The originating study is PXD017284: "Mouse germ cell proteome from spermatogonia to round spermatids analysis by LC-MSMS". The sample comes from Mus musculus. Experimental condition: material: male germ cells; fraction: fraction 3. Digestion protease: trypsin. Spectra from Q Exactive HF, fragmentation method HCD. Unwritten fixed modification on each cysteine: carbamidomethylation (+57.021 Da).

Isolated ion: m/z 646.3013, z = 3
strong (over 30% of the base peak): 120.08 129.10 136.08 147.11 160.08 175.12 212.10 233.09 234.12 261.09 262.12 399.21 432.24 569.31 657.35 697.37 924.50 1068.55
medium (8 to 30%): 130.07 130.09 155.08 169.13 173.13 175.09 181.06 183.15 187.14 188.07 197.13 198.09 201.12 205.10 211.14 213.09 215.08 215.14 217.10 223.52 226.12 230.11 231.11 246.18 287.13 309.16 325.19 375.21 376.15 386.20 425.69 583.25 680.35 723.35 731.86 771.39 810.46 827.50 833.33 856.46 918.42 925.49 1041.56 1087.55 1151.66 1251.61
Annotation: nothing assigned
Peptide call: not identified